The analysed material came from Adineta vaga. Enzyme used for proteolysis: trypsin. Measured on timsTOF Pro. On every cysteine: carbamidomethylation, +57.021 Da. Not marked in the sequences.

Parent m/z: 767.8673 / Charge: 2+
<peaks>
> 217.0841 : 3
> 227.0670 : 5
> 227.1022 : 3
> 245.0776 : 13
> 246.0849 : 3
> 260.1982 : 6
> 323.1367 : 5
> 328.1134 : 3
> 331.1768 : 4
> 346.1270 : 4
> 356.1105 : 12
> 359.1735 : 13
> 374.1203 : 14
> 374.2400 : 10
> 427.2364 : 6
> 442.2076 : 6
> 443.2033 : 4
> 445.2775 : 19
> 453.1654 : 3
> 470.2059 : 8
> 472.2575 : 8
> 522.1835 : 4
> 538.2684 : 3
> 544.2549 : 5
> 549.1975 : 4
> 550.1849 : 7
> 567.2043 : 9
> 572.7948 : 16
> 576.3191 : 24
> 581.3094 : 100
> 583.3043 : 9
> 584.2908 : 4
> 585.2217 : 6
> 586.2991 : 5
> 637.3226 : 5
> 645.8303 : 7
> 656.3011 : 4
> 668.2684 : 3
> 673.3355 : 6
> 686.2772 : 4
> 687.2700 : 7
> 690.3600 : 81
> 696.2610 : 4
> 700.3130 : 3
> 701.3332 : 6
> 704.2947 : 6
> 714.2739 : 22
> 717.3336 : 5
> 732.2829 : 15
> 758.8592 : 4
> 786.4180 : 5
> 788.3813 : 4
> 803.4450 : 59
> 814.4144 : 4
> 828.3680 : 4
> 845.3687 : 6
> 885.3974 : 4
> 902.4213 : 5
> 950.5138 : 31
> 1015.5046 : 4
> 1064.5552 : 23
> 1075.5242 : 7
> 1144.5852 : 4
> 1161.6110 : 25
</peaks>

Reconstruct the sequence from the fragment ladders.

Precursor neutral mass is 1533.720 Da (m/z 767.8673, charge state 2+).

y ladder (C-terminus first), start = water + proton (19.018):
y2 260.1982: +241.1804 = a gap, perhaps K + L/I
y3 374.2400: +114.0418 = N
y4 445.2775: +71.0375 = A
y5 576.3191: +131.0416 = M
y6 690.3600: +114.0409 = N
y7 803.4450: +113.0850 = L/I
y8 950.5138: +147.0688 = F
y9 1064.5552: +114.0414 = N
y10 1161.6110: +97.0558 = P
Last y -> MH+ (whole peptide): 373.12 = a gap of unknown composition

The b series goes from the N-terminus, and its starting value is a proton (1.007):
b2 245.0776: +244.0703 = a gap, perhaps D + E, or M(+15.99) + P
b3 374.1203: +129.0427 = E
b5 585.2217: +211.1014 = a gap, perhaps N + P
b6 732.2829: +147.0612 = F
b7 845.3687: +113.0858 = L/I

Partial sequence: [244.0703 Da]EPNFLNMAN[241.1804 Da]. L is written for L/I.

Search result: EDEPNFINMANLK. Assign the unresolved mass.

ED accounts for the 244.0703 gap (calc. 244.070).
LK accounts for the 241.1804 gap (calc. 241.179).
Calculated mass 1533.713 Da; observed 1533.720 Da.

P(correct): 0.99
Annotation: 217.0841: a2+ | 227.0670: b2-H2O+ | 227.1022: internal EP | 245.0776: b2+ | 260.1982: y2+ | 346.1270: a3+ | 356.1105: b3-H2O+ | 359.1735: internal PNF | 374.1203: b3+ | 374.2400: y3+ | 445.2775: y4+ | 453.1654: b4-H2O+ | 472.2575: internal PNFI | 567.2043: b5-H2O+ | 572.7948: y10-NH3++ | 576.3191: y5+ | 581.3094: y10++ | 585.2217: b5+ | 586.2991: internal PNFIN | 637.3226: y11-NH3++ | 645.8303: y11++ | 673.3355: y6-NH3+ | 690.3600: y6+ | 704.2947: a6+ | 714.2739: b6-H2O+ | 732.2829: b6+ | 758.8592: prec-H2O++ | 786.4180: y7-NH3+ | 803.4450: y7+ | 845.3687: b7+ | 950.5138: y8+ | 1064.5552: y9+ | 1144.5852: y10-NH3+ | 1161.6110: y10+